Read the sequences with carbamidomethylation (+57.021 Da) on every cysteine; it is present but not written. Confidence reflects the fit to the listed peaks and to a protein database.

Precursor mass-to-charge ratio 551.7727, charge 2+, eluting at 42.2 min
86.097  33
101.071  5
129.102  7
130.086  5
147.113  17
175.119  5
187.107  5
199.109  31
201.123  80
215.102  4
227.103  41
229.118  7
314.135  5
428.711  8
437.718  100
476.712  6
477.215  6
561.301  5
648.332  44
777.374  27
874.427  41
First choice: DLPESSNGGVK - 99%
Mods: none
Elemental formula: C45H75N13O19
Calculated monoisotopic mass: 1101.5302 Da
Precursor error: +0.6 ppm
Cleavages seen: 5 of 10
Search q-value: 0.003
Order not shown by the fragments: D1-L2, S6-V10
Ion assignments: 437.718: y9^2, 201.123: a2, 648.332: y7, 874.427: y9, 227.103: internal-PE, 86.097: immonium L/I, 199.109: internal-PE-CO, 777.374: y8, 147.113: y1, 428.711: y9-H2O^2, 229.118: b2, 129.102: y1-H2O, 130.086: y1-NH3, 561.301: y6, 314.135: internal-PES

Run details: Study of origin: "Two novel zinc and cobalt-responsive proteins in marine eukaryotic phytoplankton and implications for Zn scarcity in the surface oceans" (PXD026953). Recorded for this sample: organism: Thalassiosira pseudonana; strain: CCMP1335; material: whole cells; treatment: zinc added (no cobalt); time: log phase; medium: EDTA-buffered trace metal seawater medium. Cleaved with trypsin. Analysis was carried out on Q Exactive.